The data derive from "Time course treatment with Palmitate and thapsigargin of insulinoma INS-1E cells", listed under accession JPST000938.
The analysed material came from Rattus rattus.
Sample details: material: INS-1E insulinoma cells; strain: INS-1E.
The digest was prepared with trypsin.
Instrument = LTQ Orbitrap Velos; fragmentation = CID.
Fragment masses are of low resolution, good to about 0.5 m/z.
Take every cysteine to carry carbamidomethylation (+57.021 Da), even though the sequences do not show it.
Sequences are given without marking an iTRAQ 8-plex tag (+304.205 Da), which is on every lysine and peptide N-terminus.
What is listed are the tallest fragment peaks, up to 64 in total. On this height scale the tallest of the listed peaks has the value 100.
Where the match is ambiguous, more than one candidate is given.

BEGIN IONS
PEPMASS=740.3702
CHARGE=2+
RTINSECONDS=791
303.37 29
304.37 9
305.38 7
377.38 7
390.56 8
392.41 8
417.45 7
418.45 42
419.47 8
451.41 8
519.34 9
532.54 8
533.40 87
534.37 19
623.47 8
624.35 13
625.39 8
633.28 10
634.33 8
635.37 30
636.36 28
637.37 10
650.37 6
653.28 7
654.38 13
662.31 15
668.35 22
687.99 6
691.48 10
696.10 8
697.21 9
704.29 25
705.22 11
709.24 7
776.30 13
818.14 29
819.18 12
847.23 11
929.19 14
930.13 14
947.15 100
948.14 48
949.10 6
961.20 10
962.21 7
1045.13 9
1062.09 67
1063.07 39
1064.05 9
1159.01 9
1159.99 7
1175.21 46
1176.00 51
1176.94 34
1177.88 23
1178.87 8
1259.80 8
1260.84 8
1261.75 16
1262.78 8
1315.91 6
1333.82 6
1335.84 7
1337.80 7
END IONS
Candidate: IDENANSEQR (99%)
Modifications: only the fixed ones
Formula: C52[13C]7H98N19[15N]O24
Monoisotopic mass: 1478.7268 Da
Precursor error: -0.6 ppm
Explained intensity: 50%
Bonds covered: 7 of 9
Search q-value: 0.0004
Precursor neutral mass: 1478.726 Da
Peak identities:
303.37 y2
418.45 b1
419.47 b1 isotope
519.34 y4
533.40 b2
534.37 b2 isotope
633.28 y5
662.31 b3
704.29 y6
705.22 y6 isotope
776.30 b4
818.14 y7
819.18 y7 isotope
847.23 b5
947.15 y8
948.14 y8 isotope
1062.09 y9
1063.07 y9 isotope